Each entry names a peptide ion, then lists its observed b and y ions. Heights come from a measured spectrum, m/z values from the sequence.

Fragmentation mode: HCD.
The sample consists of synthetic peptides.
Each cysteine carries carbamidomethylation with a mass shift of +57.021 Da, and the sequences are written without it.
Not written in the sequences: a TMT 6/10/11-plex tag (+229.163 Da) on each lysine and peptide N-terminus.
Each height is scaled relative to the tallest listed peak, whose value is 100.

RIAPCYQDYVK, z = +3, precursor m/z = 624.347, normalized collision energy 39
617.316; 100 b8++ | 376.276; 93 y1 | 475.344; 55 y2 | 638.407; 53 y3 | 753.434; 38 y4 | 414.242; 35 b5++ | 559.803; 23 b7++ | 495.773; 16 b6++ | 570.393; 13 b3 | 881.493; 13 y5 |
386.271; 12 b1 | 698.848; 12 b9++ | 827.476; 11 b5 | 334.226; 10 b4++ | 285.700; 8 b3++ | 1233.625; 8 b8 | 193.639; 6 b1++ | 990.539; 5 b6 | 499.355; 4 b2 | 748.382; 4 b10++ |
1044.556; 4 y6 | 250.181; 2 b2++ | 1396.688; 2 b9

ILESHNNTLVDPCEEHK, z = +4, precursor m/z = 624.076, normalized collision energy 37
376.276; 100 y1 | 514.755; 90 y6++ | 513.335; 83 y2 | 672.413; 81 b4 | 585.381; 69 b3 | 462.261; 41 b6++ | 343.254; 40 b1 | 257.171; 39 y2++ | 519.282; 38 b7++ | 642.377; 38 y3 |
1028.503; 38 y6 | 466.229; 36 y5++ | 456.338; 30 b2 | 569.806; 30 b8++ | 771.420; 30 y4 | 405.240; 29 b5++ | 1143.530; 16 y7 | 733.396; 15 b11++ | 931.451; 13 y5 | 809.472; 12 b5 |
626.348; 9 b9++ | 572.269; 8 y7++

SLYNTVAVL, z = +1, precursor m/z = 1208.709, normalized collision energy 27
1077.614; 100 b8 | 978.546; 91 b7 | 907.509; 83 b6 | 808.440; 45 b5 | 593.350; 25 b3 | 707.393; 24 b4 | 430.286; 16 b2 | 317.202; 7 b1

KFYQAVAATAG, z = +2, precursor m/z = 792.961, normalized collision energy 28
633.884; 100 b7++ | 669.403; 86 b8++ | 598.366; 81 b6++ | 548.831; 48 b5++ | 719.927; 44 b9++ | 755.445; 8 b10++ | 248.124; 7 y3 | 1195.724; 5 b6 | 147.076; 3 y2 | 587.428; 3 b1 |
1096.656; 3 b5 | 1266.761; 3 b7 | 319.161; 2 y4 | 390.198; 2 y5 | 1025.618; 2 b4 | 1337.798; 2 b8 | 734.497; 1 b2 | 897.560; 1 b3

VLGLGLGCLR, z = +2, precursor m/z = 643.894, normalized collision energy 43
329.239; 100 b1 | 175.119; 79 y1 | 669.450; 69 b5 | 499.344; 49 b3 | 958.550; 44 y9 | 442.323; 35 b2 | 845.466; 34 y8 | 612.428; 25 b4 | 839.555; 20 b7 | 675.361; 16 y6 |
782.534; 16 b6 | 288.203; 15 y2 | 505.255; 11 y4 | 788.445; 7 y7 | 999.586; 6 b8 | 448.234; 4 y3

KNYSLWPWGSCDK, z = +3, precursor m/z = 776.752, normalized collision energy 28
625.869; 100 b6++ | 539.763; 66 y7++ | 532.829; 48 b5++ | 1078.519; 27 y7 | 795.387; 20 y5 | 376.276; 14 y1 | 632.803; 12 y8++ | 767.435; 11 b8++ | 476.287; 10 b4++ | 1250.730; 10 b6 |
738.365; 7 y4 | 1064.651; 7 b5 | 674.395; 6 b7++ | 981.466; 6 y6 | 651.333; 5 y3 | 795.945; 5 b9++ | 491.303; 4 y2 | 432.771; 3 b3++ | 491.237; 3 y6++ | 839.461; 2 b10++ |
951.566; 2 b4 | 976.990; 2 b12++ | 351.239; 1 b2++ | 1264.598; 1 y8

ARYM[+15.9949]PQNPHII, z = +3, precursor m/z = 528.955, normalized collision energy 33
553.784; 100 b7++ | 670.840; 24 b9++ | 602.311; 14 b8++ | 496.763; 12 b6++ | 245.186; 8 y2 | 384.207; 2 b4++ | 479.298; 2 y4 | 382.245; 1 y3

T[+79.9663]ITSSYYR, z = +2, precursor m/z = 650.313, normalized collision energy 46
175.119; 100 y1 | 776.357; 22 y6 | 675.310; 16 y5 | 338.182; 15 y2 | 411.184; 11 b1 | 501.246; 9 y3 | 588.278; 9 y4 | 889.441; 9 y7 | 524.268; 2 b2